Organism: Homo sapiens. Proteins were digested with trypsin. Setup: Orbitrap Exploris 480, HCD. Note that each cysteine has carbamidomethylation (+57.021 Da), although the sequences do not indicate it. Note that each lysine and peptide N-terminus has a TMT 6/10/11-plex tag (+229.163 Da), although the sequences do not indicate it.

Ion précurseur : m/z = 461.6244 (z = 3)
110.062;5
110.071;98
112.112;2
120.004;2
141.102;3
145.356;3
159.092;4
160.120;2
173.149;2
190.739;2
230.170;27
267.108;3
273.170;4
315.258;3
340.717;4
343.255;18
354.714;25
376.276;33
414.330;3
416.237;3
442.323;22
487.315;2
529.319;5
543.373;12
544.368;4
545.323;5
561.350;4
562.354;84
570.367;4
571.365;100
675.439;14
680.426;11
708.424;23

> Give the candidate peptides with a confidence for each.
LVEHIWK
Certainty: 99%
Close rivals: none

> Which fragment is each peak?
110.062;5 [?]
110.071;98 [H immonium]
112.112;2 [?]
120.004;2 [?]
141.102;3 [?]
145.356;3 [?]
159.092;4 [W immonium]
160.120;2 [?]
173.149;2 [?]
190.739;2 [?]
230.170;27 [whole tag]
267.108;3 [int EH]
273.170;4 [y2-NH3++]
315.258;3 [a1]
340.717;4 [?]
343.255;18 [b1]
354.714;25 [b4++]
376.276;33 [y1]
414.330;3 [a2]
416.237;3 [?]
442.323;22 [b2]
487.315;2 [?]
529.319;5 [?]
543.373;12 [a3]
544.368;4 [?]
545.323;5 [y2-NH3]
561.350;4 [?]
562.354;84 [y2]
570.367;4 [?]
571.365;100 [b3]
675.439;14 [y3]
680.426;11 [a4]
708.424;23 [b4]

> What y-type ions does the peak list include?
y1, y2 and y3.

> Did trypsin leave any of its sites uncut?
None present.

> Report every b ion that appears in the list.
b1, b2, b3 and b4.